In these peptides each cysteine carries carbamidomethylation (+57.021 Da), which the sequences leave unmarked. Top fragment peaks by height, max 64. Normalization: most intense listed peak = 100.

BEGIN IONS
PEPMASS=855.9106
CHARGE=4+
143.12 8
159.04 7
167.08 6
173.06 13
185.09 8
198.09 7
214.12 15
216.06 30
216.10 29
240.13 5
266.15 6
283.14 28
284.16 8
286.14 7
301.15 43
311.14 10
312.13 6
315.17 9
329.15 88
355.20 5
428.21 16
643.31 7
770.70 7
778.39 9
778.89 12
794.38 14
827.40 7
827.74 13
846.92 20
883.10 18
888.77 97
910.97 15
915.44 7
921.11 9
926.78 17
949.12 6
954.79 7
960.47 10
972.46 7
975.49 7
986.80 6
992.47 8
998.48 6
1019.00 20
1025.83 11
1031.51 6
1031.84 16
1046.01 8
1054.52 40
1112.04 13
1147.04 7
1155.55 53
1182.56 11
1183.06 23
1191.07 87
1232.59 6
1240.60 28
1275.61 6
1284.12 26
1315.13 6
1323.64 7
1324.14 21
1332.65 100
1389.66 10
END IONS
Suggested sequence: [Acetyl]-DGIVN[Deamidated]TNPSVASDASEKHTNRQPQQVNNNSR, 80%; alternatively [Acetyl]-DGIVNTN[Deamidated]PSVASDASEKHTNRQPQQVNNNSR, 10%; alternatively [Acetyl]-DGIVNTNPSVASDASEKHTNRQPQQVNNNSR isolated at M+1, 5%
Neutral mass: 3419.613 Da
Explained peaks, assuming the first:
y24++	1332.65
y24+++	888.77
y21++	1191.07
y20++	1155.55
y18++	1054.52
internal-TN	216.10
y22++	1240.60
y23++	1284.12
b22++	1183.06
y24-NH3++	1324.14
y17++	1019.00
y14++	846.92
y25+++	926.78
y28+++	1031.84
y15++	910.97
internal-VN	214.12
y21+++	794.38
y22+++ M+1	827.74
y19++	1112.04
y13++ M+1	778.89
y21-NH3++	1182.56
y25++	1389.66
y26+++	960.47
y13++	778.39
internal-PSV	284.16
internal-PS	185.09
y18-NH3++	1046.01
internal-TN-H2O	198.09
y11-NH3	1323.64
y20+++	770.70
y16++	975.49
y22+++	827.40
y20-NH3++	1147.04
y23-NH3++	1275.61
internal-PSV-H2O	266.15
internal-PS-H2O	167.08
internal-PSVA	355.20

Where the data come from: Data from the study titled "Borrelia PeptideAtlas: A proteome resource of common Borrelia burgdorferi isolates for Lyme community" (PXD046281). Taxon: Borreliella burgdorferi. The sample: run type: fraction series; strain: B31-5A4; extract: total proteome, high pH reversed-phase fractionation; fraction: fraction 13.